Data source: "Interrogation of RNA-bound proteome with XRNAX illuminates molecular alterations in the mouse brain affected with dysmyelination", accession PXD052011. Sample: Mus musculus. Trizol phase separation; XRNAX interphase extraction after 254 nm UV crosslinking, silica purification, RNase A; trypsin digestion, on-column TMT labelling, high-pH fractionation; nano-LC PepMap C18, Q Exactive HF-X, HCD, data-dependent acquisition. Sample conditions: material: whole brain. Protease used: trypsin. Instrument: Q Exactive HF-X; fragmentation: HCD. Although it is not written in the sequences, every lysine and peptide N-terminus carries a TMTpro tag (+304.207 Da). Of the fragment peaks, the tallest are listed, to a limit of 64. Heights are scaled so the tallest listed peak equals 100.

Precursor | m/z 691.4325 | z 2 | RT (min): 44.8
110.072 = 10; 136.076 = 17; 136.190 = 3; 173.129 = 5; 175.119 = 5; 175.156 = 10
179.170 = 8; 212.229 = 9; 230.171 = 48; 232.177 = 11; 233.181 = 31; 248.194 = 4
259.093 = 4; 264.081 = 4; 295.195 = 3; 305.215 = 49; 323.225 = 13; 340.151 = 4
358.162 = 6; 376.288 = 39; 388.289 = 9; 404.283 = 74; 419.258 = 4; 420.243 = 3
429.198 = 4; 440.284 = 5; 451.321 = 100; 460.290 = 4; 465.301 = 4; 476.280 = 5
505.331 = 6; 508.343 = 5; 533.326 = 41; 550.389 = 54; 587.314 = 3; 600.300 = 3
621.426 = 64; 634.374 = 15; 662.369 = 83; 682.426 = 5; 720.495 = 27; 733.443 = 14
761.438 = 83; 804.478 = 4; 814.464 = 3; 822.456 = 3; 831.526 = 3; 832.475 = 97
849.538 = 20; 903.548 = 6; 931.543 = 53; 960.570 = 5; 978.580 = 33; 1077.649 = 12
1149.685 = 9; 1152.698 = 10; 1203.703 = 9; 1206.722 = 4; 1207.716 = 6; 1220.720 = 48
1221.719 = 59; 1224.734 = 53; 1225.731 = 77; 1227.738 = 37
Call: VEEVAVK
Confidence in the match: 99%
Formula: C50[13C]14H110N10[15N]4O18; Error: +2.2 ppm; Cleavages seen: 6 of 6; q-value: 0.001; Protein match: Neurofilament medium polypeptide (Nefm, P08553); Protein's organism: Mus musculus; Precursor neutral mass: 1380.850 Da; Residues the ladder does not order: none
Labelled peaks:
110.072 = 10 = ?; 136.076 = 17 = ?; 136.190 = 3 = ?; 173.129 = 5 = ?; 175.119 = 5 = ?; 175.156 = 10 = ?
179.170 = 8 = ?; 212.229 = 9 = ?; 230.171 = 48 = ?; 232.177 = 11 = ?; 233.181 = 31 = ?; 248.194 = 4 = ?
259.093 = 4 = int EE; 264.081 = 4 = ?; 295.195 = 3 = ?; 305.215 = 49 = intact tag; 323.225 = 13 = ?; 340.151 = 4 = int EEV-18
358.162 = 6 = int EEV; 376.288 = 39 = a1; 388.289 = 9 = ?; 404.283 = 74 = b1; 419.258 = 4 = ?; 420.243 = 3 = ?
429.198 = 4 = int EEVA; 440.284 = 5 = ?; 451.321 = 100 = y1; 460.290 = 4 = ?; 465.301 = 4 = ?; 476.280 = 5 = ?
505.331 = 6 = a2; 508.343 = 5 = ?; 533.326 = 41 = b2; 550.389 = 54 = y2; 587.314 = 3 = ?; 600.300 = 3 = ?
621.426 = 64 = y3; 634.374 = 15 = a3; 662.369 = 83 = b3; 682.426 = 5 = prec-18^2+; 720.495 = 27 = y4; 733.443 = 14 = a4
761.438 = 83 = b4; 804.478 = 4 = a5; 814.464 = 3 = b5-18; 822.456 = 3 = ?; 831.526 = 3 = y5-18; 832.475 = 97 = b5
849.538 = 20 = y5; 903.548 = 6 = a6; 931.543 = 53 = b6; 960.570 = 5 = y6-18; 978.580 = 33 = y6; 1077.649 = 12 = ?
1149.685 = 9 = ?; 1152.698 = 10 = ?; 1203.703 = 9 = ?; 1206.722 = 4 = ?; 1207.716 = 6 = ?; 1220.720 = 48 = ?
1221.719 = 59 = ?; 1224.734 = 53 = ?; 1225.731 = 77 = ?; 1227.738 = 37 = ?